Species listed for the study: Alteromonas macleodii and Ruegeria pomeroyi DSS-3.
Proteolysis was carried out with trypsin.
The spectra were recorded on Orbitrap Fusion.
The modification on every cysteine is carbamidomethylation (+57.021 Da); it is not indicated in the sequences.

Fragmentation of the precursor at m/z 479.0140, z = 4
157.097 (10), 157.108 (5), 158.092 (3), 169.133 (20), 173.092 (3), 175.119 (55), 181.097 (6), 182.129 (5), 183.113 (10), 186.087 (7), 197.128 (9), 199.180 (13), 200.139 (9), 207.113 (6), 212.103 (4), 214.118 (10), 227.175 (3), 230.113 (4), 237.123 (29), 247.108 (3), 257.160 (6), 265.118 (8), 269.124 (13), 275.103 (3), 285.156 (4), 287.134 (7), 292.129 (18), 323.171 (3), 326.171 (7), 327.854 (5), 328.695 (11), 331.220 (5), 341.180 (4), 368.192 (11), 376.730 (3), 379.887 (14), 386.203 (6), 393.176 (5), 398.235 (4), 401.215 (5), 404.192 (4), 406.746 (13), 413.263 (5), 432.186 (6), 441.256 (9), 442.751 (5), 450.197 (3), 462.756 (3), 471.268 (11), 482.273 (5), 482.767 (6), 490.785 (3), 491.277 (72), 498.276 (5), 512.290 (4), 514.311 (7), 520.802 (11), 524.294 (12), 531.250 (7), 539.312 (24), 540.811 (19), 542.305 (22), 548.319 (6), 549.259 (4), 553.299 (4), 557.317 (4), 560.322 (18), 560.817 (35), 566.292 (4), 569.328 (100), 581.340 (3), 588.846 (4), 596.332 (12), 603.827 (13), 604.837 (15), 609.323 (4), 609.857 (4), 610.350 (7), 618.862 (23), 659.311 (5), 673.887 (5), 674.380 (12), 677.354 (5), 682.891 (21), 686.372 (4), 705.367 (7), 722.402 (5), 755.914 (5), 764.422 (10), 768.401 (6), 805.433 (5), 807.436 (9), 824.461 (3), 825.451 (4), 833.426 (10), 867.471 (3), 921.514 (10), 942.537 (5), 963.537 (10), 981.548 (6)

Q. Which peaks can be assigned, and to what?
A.
y1-H2O	157.11
y1-NH3	158.09
y1	175.12
GGA internal	186.09
GAT-H2O internal	212.10
VGG internal	214.12
GAT internal	230.11
VGGA internal	285.16
y2-NH3	287.13
PVE internal	326.17
y8+++	327.85
y5++	328.70
TYQ internal	393.18
y3	401.22
a5	413.26
b5	441.26
y7++	442.75
y8-H2O++	482.27
y8-NH3++	482.77
y8++	491.28
a6	514.31
b6-H2O	524.29
y9++	540.81
b6	542.31
y4	557.32
PVEVR internal	581.34
y10-NH3++	596.33
y10++	604.84
y11++	686.37
b7	705.37
y6-NH3	768.40
a8	805.43
b8	833.43
y7-NH3	867.47
y8-H2O	963.54
y8	981.55

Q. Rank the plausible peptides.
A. RVGGATYQVPVEVRPER
ID confidence: very strong, 98%
Close rivals: -

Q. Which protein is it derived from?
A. Small ribosomal subunit protein uS7 (rpsG, Q5LMR3, Ruegeria pomeroyi), residues 79 to 95.

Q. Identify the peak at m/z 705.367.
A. Identity of m/z 705.367: b7 - the first 7 residues (RVGGATY), charge 1+.

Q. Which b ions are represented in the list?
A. b5, b6, b7 and b8.